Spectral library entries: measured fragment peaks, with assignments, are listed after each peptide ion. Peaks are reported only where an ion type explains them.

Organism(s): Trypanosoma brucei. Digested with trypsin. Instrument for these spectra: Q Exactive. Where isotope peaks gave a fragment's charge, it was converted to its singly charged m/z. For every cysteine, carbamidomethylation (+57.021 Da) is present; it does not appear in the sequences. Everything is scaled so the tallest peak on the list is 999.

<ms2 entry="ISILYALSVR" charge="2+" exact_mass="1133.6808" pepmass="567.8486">
<x>136.076 173.129 175.119 201.124 296.197 314.208 474.305 545.342 708.405 821.489 934.573 1021.605</x>
<relInt>521 242 486 319 334 160 162 388 999 826 324 370</relInt>
<assignment>"immonium Y" "a2" "y1" "b2" "b3-18" "b3" "y4" "y5" "y6" "y7" "y8" "y9"</assignment>
</ms2>
Chance of being right: 0.99

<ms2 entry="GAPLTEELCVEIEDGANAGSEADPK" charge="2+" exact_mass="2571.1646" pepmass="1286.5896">
<x>129.103 147.113 183.150 211.144 226.118 226.155 244.166 294.182 312.191 359.194 360.140 430.228 440.250 441.236 551.285 570.278 680.323 683.364 698.335 703.326 774.372 783.429 811.419 971.450 1016.469 1131.489 1260.530 1373.601 1502.635 1601.711</x>
<relInt>160 91 113 94 131 110 999 143 184 52 37 61 56 155 55 331 48 159 123 182 143 62 150 43 186 158 150 99 160 44</relInt>
<assignment>"y1-18" "y1" "int. PL-28" "int. PL" "b3" "y2-18" "y2" "int. PLT-18" "int. PLT" "y3" "int. TEE" "y4" "b5" "int. PLTE" "b6-18" "int. PLTEE" "b7-18" "int. PLTEEL" "b7" "y7" "y8" "a8" "b8" "b9" "y11" "y12" "y13" "y14" "y15" "y16"</assignment>
</ms2>
Chance of being right: 0.99